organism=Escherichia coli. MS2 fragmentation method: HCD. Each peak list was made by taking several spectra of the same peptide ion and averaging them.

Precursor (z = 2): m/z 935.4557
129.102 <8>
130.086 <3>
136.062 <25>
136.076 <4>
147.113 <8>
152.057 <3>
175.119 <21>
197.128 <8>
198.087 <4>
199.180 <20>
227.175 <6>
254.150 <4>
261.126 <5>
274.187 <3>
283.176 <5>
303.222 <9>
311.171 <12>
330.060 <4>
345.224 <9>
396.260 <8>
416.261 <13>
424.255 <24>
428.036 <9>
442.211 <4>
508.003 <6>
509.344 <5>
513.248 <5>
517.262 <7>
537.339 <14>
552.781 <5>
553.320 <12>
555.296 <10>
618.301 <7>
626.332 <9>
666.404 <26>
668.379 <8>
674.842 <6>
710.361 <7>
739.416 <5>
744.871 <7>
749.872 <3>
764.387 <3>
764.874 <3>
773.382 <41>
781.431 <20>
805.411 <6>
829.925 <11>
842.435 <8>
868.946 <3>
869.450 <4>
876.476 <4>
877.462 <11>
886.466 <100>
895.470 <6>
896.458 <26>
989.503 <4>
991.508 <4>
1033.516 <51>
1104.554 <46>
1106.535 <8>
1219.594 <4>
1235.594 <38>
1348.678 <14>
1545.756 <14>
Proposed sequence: LIGS(+79.97)ALMAHDDLHAAVR
Chance of being right: 99%
Modified residues: phosphorylation on S4
Calculated mass: 1868.8968 Da
Explained intensity: 73%
Bonds covered: 14 of 16
Source protein: Tryptophan biosynthesis protein TrpCF (trpC, P00909)
Protein positions: 235-251
Protein's organism: Escherichia coli
Matched peaks:
175.12 → y1
199.18 → a2
227.18 → b2
274.19 → y2
345.22 → y3
416.26 → y4
424.26 → b5-H3PO4
517.26 → y9^2
537.34 → b6-H3PO4
552.78 → y10^2
553.32 → y5
618.30 → y11^2
666.40 → y6
668.38 → b7-H3PO4
674.84 → y12^2
710.36 → y13^2
739.42 → b8-H3PO4
744.87 → y14-H3PO4^2
749.87 → b15-H3PO4^2
773.38 → y15-H3PO4^2
781.43 → y7
829.93 → y16-H3PO4^2
876.48 → b9-H3PO4
886.47 → prec-H3PO4^2
896.46 → y8
991.51 → b10-H3PO4
1033.52 → y9
1104.55 → y10
1106.54 → b11-H3PO4
1235.59 → y11
1348.68 → y12
1545.76 → y15-H3PO4